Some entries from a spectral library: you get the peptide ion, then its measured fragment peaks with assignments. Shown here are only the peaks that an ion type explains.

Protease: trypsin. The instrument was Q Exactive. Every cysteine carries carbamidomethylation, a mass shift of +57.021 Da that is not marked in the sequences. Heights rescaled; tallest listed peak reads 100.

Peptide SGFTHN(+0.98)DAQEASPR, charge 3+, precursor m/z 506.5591
	110.070,39 = immonium H
	120.081,70 = immonium F
	145.061,16 = b2
	159.077,6 = internal-AS
	175.119,26 = y1
	221.129,15 = internal-FT-28
	239.115,12 = internal-TH
	249.124,4 = internal-FT
	253.094,4 = internal-HN(+0.98)
	255.145,30 = y2-17
	272.172,28 = y2
	335.170,4 = y6-18^2+
	359.204,36 = y3
	368.122,6 = internal-HN(+0.98)D
	412.231,6 = y4-18
	430.241,98 = y4
	439.160,4 = internal-HN(+0.98)DA
	469.166,6 = internal-THN(+0.98)D
	541.274,11 = y5-18
	554.738,7 = y10-17^2+
	559.284,100 = y5
	670.317,27 = y6-17
	687.340,8 = y6
	742.278,5 = b7-18
	760.289,49 = b7
	831.330,20 = b8
	856.372,5 = y8-17
	959.380,8 = b9
	971.408,9 = y9-17
	988.432,10 = y9
Match confidence: high, 98%

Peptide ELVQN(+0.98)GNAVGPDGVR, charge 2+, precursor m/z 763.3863
	175.119,23 = y1
	215.139,41 = a2
	225.123,7 = b2-18
	228.134,9 = internal-VQ
	243.134,39 = b2
	324.192,8 = b3-18
	331.209,45 = y3
	342.202,8 = b3
	358.137,2 = internal-N(+0.98)GNA
	543.289,8 = y5
	583.278,5 = y6-17
	600.310,79 = y6
	682.346,2 = y7-17
	699.379,28 = y7
	770.417,19 = y8
	884.454,10 = y9
	941.480,40 = y10
	1038.494,3 = y11-18
	1039.483,13 = y11-17
	1056.508,100 = y11
	1166.552,20 = y12-18
	1184.570,19 = y12
	1283.634,4 = y13
Match confidence: high, 99%

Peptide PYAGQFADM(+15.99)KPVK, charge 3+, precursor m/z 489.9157
	120.081,100 = immonium F
	129.102,60 = y1-18
	136.076,37 = immonium Y
	147.113,32 = y1
	233.129,62 = a2
	257.125,11 = internal-AGQ
	261.124,20 = b2
	325.224,7 = y3-18
	332.162,19 = b3
	343.235,46 = y3
	389.183,11 = b4
	404.194,5 = internal-AGQF
	471.330,10 = y4
	500.216,8 = b5-17
	517.241,38 = b5
	554.368,12 = y5-64
	636.313,5 = a6
	664.309,7 = b6
	669.393,38 = y6-64
	733.395,40 = y6
	740.429,31 = y7-64
	804.428,34 = y7
	887.500,22 = y8-64
	951.495,19 = y8
Match confidence: high, 99%

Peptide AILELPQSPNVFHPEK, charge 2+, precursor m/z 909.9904
	129.101,14 = y1-18
	147.113,3 = y1
	157.134,9 = a2
	185.129,21 = b2
	215.139,4 = internal-LE-28
	226.119,4 = internal-PQ
	227.175,2 = internal-IL
	243.134,20 = internal-LE
	258.145,2 = y2-18
	298.213,21 = b3
	311.173,3 = internal-PNV
	313.150,4 = internal-PQS
	356.218,10 = internal-ILE
	373.208,13 = y3
	399.262,5 = a4
	427.255,27 = b4
	510.266,4 = y4
	524.246,3 = internal-PQSPN
	595.299,3 = internal-PNVFH
	623.316,2 = internal-PQSPNV
	657.334,8 = y5
	967.495,21 = y8
	1054.529,15 = y9
	1262.623,3 = y11-17
	1279.646,100 = y11
Match confidence: high, 99%